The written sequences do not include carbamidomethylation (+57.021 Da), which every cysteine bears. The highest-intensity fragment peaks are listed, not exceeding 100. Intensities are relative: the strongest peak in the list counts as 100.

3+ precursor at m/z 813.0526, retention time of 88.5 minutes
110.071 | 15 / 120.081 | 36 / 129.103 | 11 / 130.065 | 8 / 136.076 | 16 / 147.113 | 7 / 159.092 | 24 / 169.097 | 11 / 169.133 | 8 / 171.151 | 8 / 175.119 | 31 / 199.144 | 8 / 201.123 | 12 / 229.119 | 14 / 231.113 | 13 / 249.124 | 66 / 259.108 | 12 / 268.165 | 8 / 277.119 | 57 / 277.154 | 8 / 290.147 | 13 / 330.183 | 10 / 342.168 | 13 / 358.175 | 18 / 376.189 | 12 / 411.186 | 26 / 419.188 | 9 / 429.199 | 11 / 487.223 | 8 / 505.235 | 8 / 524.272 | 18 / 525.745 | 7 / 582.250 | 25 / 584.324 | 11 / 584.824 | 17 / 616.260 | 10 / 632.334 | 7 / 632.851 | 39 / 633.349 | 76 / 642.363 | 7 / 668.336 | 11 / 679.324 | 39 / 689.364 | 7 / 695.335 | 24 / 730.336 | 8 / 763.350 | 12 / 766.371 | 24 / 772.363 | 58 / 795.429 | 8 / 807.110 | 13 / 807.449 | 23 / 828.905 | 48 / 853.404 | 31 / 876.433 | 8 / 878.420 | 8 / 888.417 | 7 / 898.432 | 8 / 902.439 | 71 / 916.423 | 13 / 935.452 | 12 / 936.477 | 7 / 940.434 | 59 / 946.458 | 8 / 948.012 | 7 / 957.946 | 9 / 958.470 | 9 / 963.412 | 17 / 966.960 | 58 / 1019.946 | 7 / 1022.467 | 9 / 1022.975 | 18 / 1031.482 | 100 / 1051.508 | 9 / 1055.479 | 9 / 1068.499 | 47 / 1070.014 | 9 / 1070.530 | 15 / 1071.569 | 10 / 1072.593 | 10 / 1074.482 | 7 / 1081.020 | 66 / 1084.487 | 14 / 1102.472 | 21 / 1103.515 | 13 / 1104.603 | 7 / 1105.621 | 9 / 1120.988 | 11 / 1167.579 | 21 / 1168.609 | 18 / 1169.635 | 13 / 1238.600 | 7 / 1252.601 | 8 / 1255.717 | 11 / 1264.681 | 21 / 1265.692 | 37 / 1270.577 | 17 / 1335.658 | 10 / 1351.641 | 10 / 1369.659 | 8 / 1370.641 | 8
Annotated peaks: no ion series assigned
Peptide: not identified

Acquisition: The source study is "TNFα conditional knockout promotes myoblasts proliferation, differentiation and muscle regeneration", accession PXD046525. The biological source of the sample is Mus musculus. The protease used was trypsin. The fragmentation method was HCD, and the measurements were made on Orbitrap Exploris 480.